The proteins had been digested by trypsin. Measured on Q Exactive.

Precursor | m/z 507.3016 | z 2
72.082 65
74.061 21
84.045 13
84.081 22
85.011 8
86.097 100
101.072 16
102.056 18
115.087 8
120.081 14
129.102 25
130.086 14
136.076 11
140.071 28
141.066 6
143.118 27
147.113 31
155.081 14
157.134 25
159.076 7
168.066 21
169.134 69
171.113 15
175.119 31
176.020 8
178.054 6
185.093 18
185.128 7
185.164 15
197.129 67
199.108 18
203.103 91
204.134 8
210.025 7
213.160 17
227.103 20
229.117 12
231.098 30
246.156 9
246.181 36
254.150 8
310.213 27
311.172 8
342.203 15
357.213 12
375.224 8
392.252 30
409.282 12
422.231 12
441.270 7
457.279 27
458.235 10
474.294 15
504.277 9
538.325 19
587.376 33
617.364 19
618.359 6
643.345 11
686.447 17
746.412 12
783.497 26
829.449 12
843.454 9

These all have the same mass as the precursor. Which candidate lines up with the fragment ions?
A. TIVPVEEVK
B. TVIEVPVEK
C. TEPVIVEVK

(C)
Matched ions (b and y): 3 for A, 2 for B and 9 for C.

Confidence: fairly high
Assignments:
* 72.082 = Imm-V
* 74.061 = a1
* 84.045 = Imm-E-18
* 84.081 = Imm-K-17
* 86.097 = Imm-L/I
* 102.056 = Imm-E
* 129.102 = y1-18
* 130.086 = y1-17
* 147.113 = y1
* 203.103 = a2
* 231.098 = b2
* 246.181 = y2
* 310.213 = internal-PVI
* 342.203 = internal-IVE
* 357.213 = y3-18
* 375.224 = y3
* 392.252 = y7^2
* 409.282 = internal-PVIV
* 441.270 = internal-VIVE
* 474.294 = y4
* 538.325 = internal-PVIVE
* 587.376 = y5
* 686.447 = y6
* 783.497 = y7